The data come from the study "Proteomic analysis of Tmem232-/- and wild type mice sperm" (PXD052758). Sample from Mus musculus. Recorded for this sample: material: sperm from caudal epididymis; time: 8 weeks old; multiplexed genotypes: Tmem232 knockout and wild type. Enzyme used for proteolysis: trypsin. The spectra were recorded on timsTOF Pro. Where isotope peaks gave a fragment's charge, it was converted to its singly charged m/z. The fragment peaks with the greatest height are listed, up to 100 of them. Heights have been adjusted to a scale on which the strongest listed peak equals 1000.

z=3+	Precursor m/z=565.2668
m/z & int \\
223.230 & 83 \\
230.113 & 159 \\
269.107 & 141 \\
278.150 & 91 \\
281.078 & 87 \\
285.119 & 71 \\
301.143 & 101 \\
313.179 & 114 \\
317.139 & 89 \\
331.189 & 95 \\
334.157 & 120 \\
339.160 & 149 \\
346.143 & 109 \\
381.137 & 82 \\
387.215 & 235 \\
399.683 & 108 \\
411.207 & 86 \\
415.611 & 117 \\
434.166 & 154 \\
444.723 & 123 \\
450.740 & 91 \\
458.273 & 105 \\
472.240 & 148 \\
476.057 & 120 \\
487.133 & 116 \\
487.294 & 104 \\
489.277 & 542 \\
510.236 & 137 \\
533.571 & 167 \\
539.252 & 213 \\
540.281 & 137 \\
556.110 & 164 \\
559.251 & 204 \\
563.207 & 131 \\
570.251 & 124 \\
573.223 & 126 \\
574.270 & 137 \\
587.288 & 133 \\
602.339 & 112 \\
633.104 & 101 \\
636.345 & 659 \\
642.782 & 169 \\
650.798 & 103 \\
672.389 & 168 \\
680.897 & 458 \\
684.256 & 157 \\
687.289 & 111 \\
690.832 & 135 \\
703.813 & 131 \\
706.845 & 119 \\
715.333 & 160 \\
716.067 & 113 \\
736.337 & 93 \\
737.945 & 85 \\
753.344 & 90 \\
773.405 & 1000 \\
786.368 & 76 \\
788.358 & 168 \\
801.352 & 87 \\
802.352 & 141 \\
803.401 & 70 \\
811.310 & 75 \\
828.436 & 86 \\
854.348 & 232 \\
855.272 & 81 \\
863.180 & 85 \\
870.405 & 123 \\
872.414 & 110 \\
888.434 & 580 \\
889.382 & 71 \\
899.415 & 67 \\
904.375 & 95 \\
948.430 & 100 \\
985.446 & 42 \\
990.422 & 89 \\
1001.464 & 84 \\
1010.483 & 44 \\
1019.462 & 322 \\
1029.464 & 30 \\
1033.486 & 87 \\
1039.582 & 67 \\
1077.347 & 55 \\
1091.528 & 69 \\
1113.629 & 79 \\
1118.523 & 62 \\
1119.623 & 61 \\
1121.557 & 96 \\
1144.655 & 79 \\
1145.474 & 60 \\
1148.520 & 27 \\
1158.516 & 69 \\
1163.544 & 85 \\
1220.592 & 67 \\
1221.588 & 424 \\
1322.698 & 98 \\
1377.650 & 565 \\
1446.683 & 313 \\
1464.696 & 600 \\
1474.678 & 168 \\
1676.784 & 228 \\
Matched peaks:
ion	m/z
y4	489.277
y5	636.345
y6	773.405
y7	888.434
y7 2+	444.723
y8	1019.462
y8 2+	510.236
y9	1118.523
y12	1377.650
y13	1464.696
b2	230.113
b3	317.139
y7-H2O	870.405
y8-H2O	1001.464
y13-H2O	1446.683
b8-H2O	788.358
b9-NH3	904.375
VMD internal	346.143
Possible sequences:
  TQSGTTVMDHFTVNR (confidence 0.99)
PTMs: none | Molecular formula: C70H112N22O25S | Bond coverage: 8 of 14 | Source protein: Alpha-2-macroglobulin-like protein 1 (A2ml1, Q3UU35) | Protein positions: 201-215 | Species: Mus musculus